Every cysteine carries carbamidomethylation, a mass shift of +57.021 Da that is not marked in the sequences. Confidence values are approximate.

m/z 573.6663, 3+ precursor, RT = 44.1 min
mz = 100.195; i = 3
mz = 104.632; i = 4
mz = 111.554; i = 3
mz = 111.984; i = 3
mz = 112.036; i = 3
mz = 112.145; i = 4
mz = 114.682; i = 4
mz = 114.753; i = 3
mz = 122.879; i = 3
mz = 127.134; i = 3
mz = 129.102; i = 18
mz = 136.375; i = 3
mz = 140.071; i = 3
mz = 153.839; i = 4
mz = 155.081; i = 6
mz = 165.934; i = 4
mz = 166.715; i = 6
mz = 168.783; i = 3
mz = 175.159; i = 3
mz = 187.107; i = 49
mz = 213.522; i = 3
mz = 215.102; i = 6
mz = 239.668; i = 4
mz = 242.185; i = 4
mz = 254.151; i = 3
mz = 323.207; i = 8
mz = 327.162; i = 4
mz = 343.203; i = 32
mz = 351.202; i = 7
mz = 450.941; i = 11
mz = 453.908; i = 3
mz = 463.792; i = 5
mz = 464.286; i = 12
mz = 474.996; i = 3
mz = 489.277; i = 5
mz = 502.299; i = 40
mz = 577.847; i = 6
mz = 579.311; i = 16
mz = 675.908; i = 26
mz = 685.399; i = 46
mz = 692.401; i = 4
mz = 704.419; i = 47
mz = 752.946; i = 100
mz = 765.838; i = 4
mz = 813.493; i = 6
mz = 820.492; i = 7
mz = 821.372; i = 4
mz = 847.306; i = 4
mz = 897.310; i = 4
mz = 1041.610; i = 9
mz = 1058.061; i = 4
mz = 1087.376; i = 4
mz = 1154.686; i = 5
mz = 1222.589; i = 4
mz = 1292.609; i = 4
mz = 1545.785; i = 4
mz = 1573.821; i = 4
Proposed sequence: DVPGPVLDLKPVVTNR
Conf.: high
Chemical formula: C77H131N21O23 | Calculated mass: 1717.9727 Da | Error: +2.6 ppm | Share of listed intensity explained: 72% | Bonds covered: 9 of 15 | Protein match: Titin (TTN, Q8WZ42) | Protein's organism: Homo sapiens | Residues whose order the peaks leave open: D1-V2, P5-V6, P11-V12, V13-R16
Labelled peaks:
mz = 100.195; i = 3; label = unknown
mz = 104.632; i = 4; label = unknown
mz = 111.554; i = 3; label = unknown
mz = 111.984; i = 3; label = unknown
mz = 112.036; i = 3; label = unknown
mz = 112.145; i = 4; label = unknown
mz = 114.682; i = 4; label = unknown
mz = 114.753; i = 3; label = unknown
mz = 122.879; i = 3; label = unknown
mz = 127.134; i = 3; label = unknown
mz = 129.102; i = 18; label = unknown
mz = 136.375; i = 3; label = unknown
mz = 140.071; i = 3; label = unknown
mz = 153.839; i = 4; label = unknown
mz = 155.081; i = 6; label = int. PG
mz = 165.934; i = 4; label = unknown
mz = 166.715; i = 6; label = unknown
mz = 168.783; i = 3; label = unknown
mz = 175.159; i = 3; label = unknown
mz = 187.107; i = 49; label = a2
mz = 213.522; i = 3; label = unknown
mz = 215.102; i = 6; label = b2
mz = 239.668; i = 4; label = unknown
mz = 242.185; i = 4; label = int. LK
mz = 254.151; i = 3; label = int. VPG
mz = 323.207; i = 8; label = unknown
mz = 327.162; i = 4; label = unknown
mz = 343.203; i = 32; label = y6²⁺
mz = 351.202; i = 7; label = int. VPGP
mz = 450.941; i = 11; label = unknown
mz = 453.908; i = 3; label = unknown
mz = 463.792; i = 5; label = y8²⁺
mz = 464.286; i = 12; label = int. PGPVL
mz = 474.996; i = 3; label = unknown
mz = 489.277; i = 5; label = y4
mz = 502.299; i = 40; label = y14³⁺
mz = 577.847; i = 6; label = y10²⁺
mz = 579.311; i = 16; label = int. PGPVLD
mz = 675.908; i = 26; label = y12²⁺
mz = 685.399; i = 46; label = y6
mz = 692.401; i = 4; label = unknown
mz = 704.419; i = 47; label = y13²⁺
mz = 752.946; i = 100; label = y14²⁺
mz = 765.838; i = 4; label = unknown
mz = 813.493; i = 6; label = y7
mz = 820.492; i = 7; label = unknown
mz = 821.372; i = 4; label = unknown
mz = 847.306; i = 4; label = unknown
mz = 897.310; i = 4; label = unknown
mz = 1041.610; i = 9; label = y9
mz = 1058.061; i = 4; label = unknown
mz = 1087.376; i = 4; label = unknown
mz = 1154.686; i = 5; label = y10
mz = 1222.589; i = 4; label = unknown
mz = 1292.609; i = 4; label = unknown
mz = 1545.785; i = 4; label = unknown
mz = 1573.821; i = 4; label = unknown

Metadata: This one is from Homo sapiens. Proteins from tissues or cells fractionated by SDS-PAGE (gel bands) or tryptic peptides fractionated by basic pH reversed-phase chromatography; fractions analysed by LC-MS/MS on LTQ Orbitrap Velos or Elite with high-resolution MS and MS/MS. Conditions of this sample: clinical group: histologically normal; time: adult; material: esophagus; extract: basic reversed-phase peptide fractionation; method: basic reversed-phase fractionation, LTQ Orbitrap Velos; fraction: 15. How were the ions fragmented? By HCD.